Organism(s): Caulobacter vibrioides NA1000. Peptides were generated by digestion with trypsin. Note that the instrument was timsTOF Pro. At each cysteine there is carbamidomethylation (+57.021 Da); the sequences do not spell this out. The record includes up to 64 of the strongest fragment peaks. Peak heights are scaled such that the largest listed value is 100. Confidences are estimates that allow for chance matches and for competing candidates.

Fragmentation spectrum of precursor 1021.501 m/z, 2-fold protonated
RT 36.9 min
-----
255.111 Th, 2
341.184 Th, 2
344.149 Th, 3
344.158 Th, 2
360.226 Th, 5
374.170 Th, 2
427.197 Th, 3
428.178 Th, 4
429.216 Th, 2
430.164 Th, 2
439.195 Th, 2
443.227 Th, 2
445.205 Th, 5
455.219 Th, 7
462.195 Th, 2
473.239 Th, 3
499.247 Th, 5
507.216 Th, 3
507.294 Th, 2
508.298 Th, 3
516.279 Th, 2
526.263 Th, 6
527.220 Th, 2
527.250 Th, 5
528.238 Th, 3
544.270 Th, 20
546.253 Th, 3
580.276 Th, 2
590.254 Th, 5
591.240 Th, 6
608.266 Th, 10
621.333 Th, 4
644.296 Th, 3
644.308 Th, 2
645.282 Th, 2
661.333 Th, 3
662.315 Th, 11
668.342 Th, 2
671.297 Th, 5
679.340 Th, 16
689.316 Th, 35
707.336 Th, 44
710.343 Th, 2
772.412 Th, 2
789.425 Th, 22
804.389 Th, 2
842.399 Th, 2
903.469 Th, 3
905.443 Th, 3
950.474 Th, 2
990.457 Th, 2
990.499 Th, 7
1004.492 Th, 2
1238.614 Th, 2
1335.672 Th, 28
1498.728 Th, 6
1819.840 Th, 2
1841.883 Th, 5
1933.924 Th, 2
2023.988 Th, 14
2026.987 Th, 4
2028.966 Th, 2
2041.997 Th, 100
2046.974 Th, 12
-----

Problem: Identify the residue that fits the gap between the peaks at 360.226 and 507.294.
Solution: Subtraction gives 147.068, which matches the residue mass of phenylalanine (F) (147.068).

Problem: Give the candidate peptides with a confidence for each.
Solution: VTGTNAYPTFSNPANFNVK
Certainty: 99%

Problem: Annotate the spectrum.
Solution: y3 = 360.226, y4 = 507.294, y5 = 621.333, y7 = 789.425, y8 = 903.469, y9 = 990.499, y11 = 1238.614, y12 = 1335.672, y12^2 = 668.342, y13 = 1498.728, y15^2 = 842.399, y17 = 1841.883, b5 = 473.239, b6 = 544.270, b7 = 707.336, b8 = 804.389, b9 = 905.443, y7-NH3 = 772.412, b4-H2O = 341.184, b5-H2O = 455.219, b6-H2O = 526.263, b6-NH3 = 527.250, b7-H2O = 689.316, a6 = 516.279, a7 = 679.340, p = 2041.997, internal-GTNA = 344.158, internal-TGTN = 374.170, internal-PTFSNP = 644.308

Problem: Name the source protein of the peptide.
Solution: TonB-dependent receptor (CCNA_03248, A0A0H3CB68), residues 273 to 291.

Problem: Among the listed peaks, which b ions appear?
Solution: b5, b6, b7, b8 and b9.